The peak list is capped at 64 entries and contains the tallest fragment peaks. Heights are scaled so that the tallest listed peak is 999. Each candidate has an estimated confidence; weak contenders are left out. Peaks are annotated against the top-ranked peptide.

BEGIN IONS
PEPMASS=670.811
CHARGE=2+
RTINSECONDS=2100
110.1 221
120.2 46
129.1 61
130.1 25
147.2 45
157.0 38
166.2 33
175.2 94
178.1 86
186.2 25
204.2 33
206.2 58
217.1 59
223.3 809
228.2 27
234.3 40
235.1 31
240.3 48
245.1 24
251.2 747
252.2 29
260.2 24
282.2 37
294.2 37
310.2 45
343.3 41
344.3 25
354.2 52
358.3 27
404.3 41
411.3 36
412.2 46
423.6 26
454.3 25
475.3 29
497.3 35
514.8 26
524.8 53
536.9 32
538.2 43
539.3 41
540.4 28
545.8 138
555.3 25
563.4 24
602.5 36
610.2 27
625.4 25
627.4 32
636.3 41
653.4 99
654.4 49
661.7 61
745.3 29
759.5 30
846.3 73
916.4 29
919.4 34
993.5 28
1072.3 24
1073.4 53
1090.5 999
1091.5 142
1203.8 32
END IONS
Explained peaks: 175.2 -> y1 +R; 745.3 -> y6; 846.3 -> y7 +T; 993.5 -> y8 +F; 497.3 -> y8 2+; 1090.5 -> y9 +P; 545.8 -> y9 2+; 251.2 -> b2 +HL; 653.4 -> b6; 1073.4 -> y9-NH3; 223.3 -> a2; 625.4 -> a6; 120.2 -> imm(F); 654.4 -> b6 M+1; 1091.5 -> y9 M+1
Sequences that fit:
#1 HLPFTGHC[+57.0215]SER 99%
Modifications: carbamidomethylation on C8 | Chemical formula: C57H85N19O17S | Calculated monoisotopic mass: 1339.6092 Da | Intensity explained: 63% | Bond coverage: 6 of 10 | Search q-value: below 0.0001 | Residues the ladder does not order: H1-L2, H7-E10

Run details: Recorded for this sample: organism: Salmonella enterica serovar Typhimurium; material: cells; medium: M9CA medium with glucose. Digestion: trypsin. Instrument of acquisition: Orbitrap Fusion Lumos. Low-resolution MS/MS; allow 0.5 m/z on fragment masses.